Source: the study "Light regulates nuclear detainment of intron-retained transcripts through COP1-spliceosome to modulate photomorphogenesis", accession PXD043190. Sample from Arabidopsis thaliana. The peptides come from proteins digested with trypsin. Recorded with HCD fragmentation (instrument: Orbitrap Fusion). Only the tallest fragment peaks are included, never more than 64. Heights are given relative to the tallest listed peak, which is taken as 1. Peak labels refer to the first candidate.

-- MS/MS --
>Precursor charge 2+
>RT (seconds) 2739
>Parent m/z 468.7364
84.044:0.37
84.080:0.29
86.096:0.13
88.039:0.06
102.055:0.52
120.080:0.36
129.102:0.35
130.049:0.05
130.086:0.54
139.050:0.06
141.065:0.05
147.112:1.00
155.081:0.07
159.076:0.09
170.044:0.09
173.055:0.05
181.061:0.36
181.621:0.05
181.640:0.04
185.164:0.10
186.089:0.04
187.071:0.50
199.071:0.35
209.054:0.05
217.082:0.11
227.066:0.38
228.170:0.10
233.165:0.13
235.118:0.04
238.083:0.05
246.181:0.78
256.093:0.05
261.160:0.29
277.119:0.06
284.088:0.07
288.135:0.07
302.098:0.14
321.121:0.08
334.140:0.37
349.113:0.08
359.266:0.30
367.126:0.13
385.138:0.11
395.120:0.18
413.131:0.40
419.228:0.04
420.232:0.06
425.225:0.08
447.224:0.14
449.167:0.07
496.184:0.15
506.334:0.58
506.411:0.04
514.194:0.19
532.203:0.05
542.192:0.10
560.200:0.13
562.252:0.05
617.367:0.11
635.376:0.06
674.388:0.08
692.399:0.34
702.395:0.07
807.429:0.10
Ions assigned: Imm-E-H2O 84.044; Imm-K-NH3 84.080; Imm-L/I 86.096; Imm-D 88.039; a1 102.055; Imm-F 120.080; y1-H2O 129.102; y1-NH3 130.086; y1 147.112; internal GE-CO 159.076; internal DG 173.055; internal GE 187.071; a2 217.082; b2-H2O 227.066; y2-H2O 228.170; internal FL-CO 233.165; y2 246.181; internal FL 261.160; internal EF 277.119; b3-H2O 284.088; b3 302.098; internal GEF 334.140; y3 359.266; b4-H2O 413.131; internal GEFL 447.224; internal DGEF 449.167; y4 506.334; b5-H2O 560.200; y5-H2O 617.367; y5 635.376; y6-H2O 674.388; y6 692.399; y7 807.429
Rank 1: EDGEFLVK (99%)
PTMs: none
Chemical formula: C42H65N9O15
Calculated monoisotopic mass: 935.4600 Da
Error: -1.9 ppm
Matched intensity: 75%
Bonds covered: 7 of 7
Neutral mass: 935.458 Da
Order not fixed by the main ion series: none